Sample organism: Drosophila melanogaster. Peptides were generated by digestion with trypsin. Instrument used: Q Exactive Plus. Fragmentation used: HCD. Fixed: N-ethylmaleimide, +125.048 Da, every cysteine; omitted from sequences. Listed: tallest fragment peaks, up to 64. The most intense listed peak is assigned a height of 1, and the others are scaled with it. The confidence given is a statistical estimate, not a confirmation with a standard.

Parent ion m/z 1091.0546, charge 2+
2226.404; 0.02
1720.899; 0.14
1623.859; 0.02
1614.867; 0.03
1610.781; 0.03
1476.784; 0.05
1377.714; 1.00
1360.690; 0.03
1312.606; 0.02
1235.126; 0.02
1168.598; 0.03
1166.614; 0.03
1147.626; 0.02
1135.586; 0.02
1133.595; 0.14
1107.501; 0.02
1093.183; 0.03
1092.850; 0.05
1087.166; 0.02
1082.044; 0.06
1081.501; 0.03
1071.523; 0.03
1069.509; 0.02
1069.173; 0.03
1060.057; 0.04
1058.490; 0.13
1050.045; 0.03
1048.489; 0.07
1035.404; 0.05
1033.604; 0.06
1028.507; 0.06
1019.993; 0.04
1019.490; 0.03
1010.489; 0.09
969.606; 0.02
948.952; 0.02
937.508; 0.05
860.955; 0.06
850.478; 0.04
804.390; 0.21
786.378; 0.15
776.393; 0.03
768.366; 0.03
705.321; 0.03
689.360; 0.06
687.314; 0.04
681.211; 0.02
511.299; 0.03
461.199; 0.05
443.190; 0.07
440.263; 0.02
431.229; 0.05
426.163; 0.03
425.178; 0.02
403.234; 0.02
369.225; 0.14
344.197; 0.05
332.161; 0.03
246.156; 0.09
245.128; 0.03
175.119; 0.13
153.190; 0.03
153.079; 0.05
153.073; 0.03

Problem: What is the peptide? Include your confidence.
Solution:
1) SGTQSPFVPNTQSPIEAAPPR | 99%

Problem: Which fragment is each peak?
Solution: y1 +R 175.119, y3 +PP 369.225, y4 +A 440.263, y5 +A 511.299, y8 +PIE 850.478, y9 +S 937.508, y11 +TQ 1166.614, y13 +PN 1377.714, y13++ 689.360, y14 +V 1476.784, y15 +F 1623.859, y16 +P 1720.899, y16++ 860.955, b5 461.199, b7 +PF 705.321, b8 +V 804.390, y13-NH3 1360.690, b5-H2O 443.190, b7-H2O 687.314, b8-H2O 786.378, a8 776.393, p-H2O++ 1082.044, int. PF 245.128, int. SPF 332.161, int. PFV 344.197, int. SPFV 431.229

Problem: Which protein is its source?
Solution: FI23710p1 (mus101-RA, A0A0C5KMR8), residues 1089 to 1109 (not unique: other genes encoding it, 1).

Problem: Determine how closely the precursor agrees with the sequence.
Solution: Against the calculated m/z of 1091.0504, the error is +3.9 ppm.

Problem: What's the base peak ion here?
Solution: The identity of the m/z 1377.714 peak is y13: the last 13 residues (PNTQSPIEAAPPR), charge 1+.